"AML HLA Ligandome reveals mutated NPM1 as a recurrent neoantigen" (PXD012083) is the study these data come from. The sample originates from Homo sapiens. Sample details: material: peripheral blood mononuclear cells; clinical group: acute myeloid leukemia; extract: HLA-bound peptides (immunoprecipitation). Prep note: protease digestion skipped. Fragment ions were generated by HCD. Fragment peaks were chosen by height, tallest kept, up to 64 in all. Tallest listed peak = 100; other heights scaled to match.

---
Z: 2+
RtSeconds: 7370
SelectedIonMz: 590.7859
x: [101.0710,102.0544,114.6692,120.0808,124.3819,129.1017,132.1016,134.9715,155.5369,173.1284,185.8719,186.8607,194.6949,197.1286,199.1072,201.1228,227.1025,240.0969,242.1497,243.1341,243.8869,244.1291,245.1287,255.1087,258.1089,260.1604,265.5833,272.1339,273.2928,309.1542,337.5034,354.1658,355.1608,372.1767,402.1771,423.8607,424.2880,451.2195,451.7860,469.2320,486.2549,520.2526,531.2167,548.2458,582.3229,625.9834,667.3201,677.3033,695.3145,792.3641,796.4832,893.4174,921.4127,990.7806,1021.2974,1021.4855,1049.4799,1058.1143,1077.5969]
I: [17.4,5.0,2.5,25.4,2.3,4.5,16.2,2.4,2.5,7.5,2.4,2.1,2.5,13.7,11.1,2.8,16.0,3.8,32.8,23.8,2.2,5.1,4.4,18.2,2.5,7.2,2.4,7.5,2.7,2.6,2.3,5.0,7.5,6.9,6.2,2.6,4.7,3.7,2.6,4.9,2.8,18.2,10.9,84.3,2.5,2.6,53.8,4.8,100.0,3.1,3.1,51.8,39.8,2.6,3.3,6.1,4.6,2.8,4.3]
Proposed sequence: DRFEFPEQL, probability 99%
Monoisotopic mass: 1179.5560 Da; Matched intensity: 84%; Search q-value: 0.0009; Protein's organism: Homo sapiens; Neutral mass: 1179.557 Da; Order not fixed by the main ion series: D1-R2, F3-E4
Peaks accounted for: [(101.0710, "immonium Q"), (102.0544, "immonium E"), (120.0808, "immonium F"), (132.1016, "y1"), (199.1072, "int PE-28"), (227.1025, "int PE"), (240.0969, "int EQ-18"), (242.1497, "y2-18"), (243.1341, "y2-17"), (245.1287, "int FP"), (255.1087, "b2-17"), (258.1089, "int EQ"), (260.1604, "y2"), (272.1339, "b2"), (355.1608, "int PEQ"), (372.1767, "y3-17"), (402.1771, "b3-17"), (469.2320, "y4-17"), (486.2549, "y4"), (520.2526, "a4"), (531.2167, "b4-17"), (548.2458, "b4"), (667.3201, "a5"), (677.3033, "b5-18"), (695.3145, "b5"), (792.3641, "b6"), (893.4174, "a7"), (921.4127, "b7")]